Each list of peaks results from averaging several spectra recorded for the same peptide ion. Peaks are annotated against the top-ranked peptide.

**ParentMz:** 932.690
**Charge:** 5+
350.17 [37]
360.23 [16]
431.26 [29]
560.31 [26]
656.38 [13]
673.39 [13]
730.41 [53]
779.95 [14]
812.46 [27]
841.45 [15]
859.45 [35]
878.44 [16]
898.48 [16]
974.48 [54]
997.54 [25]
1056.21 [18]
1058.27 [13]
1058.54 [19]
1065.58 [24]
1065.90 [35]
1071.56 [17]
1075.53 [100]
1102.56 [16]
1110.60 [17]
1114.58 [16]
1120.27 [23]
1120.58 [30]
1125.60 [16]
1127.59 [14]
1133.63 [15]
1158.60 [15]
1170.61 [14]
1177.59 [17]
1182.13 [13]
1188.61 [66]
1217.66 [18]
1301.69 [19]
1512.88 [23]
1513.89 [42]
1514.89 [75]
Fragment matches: 360.23 -> y_3 +VNK; 431.26 -> y_4 +A; 560.31 -> y_5 +E; 673.39 -> y_6 +L; 730.41 -> y_7 +G; 859.45 -> y_8 +E; 974.48 -> y_9 +D; 1075.53 -> y_10 +T; 1188.61 -> y_11 +L; 1301.69 -> y_12 +L; 841.45 -> b_8; 898.48 -> b_9 +G; 997.54 -> b_10 +V; 1125.60 -> b_23 2+; 1217.66 -> b_25 2+ +LA; 1065.90 -> b_31 3+; 1170.61 -> y_11-H2O; 656.38 -> internal-PSKPFV
Top candidate: GQPSKPFVGVLSAGINAASPNKELAKEFLEN(+0.98)YLLTDEGLEAVNK
Posterior probability: 0.75
Close rivals: GQPSKPFVGVLSAGINAASPN(+0.98)KELAKEFLENYLLTDEGLEAVNK [0.10]
Protein: Maltose/maltodextrin-binding periplasmic protein (malE, P0AEX9)
Residues: 278-321
Species: Escherichia coli

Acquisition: Sample organism: Escherichia coli. Fragmented by HCD.